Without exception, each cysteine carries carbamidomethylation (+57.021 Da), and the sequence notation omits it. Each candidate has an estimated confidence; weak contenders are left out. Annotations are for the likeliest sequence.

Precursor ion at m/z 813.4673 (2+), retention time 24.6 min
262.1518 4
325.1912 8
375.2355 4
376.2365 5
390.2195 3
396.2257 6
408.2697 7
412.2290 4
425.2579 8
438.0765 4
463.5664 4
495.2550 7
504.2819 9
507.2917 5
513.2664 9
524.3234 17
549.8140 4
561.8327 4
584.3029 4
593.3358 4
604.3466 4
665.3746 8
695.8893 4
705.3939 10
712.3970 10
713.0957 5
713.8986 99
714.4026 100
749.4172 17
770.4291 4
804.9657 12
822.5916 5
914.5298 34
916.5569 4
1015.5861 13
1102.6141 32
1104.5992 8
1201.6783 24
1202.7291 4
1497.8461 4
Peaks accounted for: 262.1518 = y2; 375.2355 = y3; 504.2819 = y4; 914.5298 = y8; 1015.5861 = y9; 1102.6141 = y10; 1201.6783 = y11; 665.3746 = y12^2; 713.8986 = y13^2; 1497.8461 = y14; 749.4172 = y14^2; 425.2579 = b4; 524.3234 = b5; 712.3970 = b7; 561.8327 = b11^2; 705.3939 = y13-NH3^2; 507.2917 = b5-NH3; 593.3358 = b6-H2O; 396.2257 = b8-H2O^2; 804.9657 = p-NH3^2; 513.2664 = PQVST internal; 714.4026 = y13^2 isotope
Ranking:
1. KAPQVSTPTLVEISR (99%)
Mods: none; Precursor mass error: +3.2 ppm; Intensity explained: 83%; Bonds covered: 10 of 14; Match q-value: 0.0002; Observed mass: 1624.920 Da; Residues the ladder does not order: P8-V11, S14-R15

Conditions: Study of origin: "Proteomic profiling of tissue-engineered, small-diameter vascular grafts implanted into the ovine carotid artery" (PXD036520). organism=Ovis aries. Proteomic profiling of biodegradable small-diameter tissue-engineered vascular grafts explanted from the sheep carotid artery after long-term implantation, to find molecular signatures of graft remodelling or failure. Grafts are compared with intact contralateral carotid arteries from the same animals. Proteolysis: trypsin. The mass spectrometer was timsTOF Pro.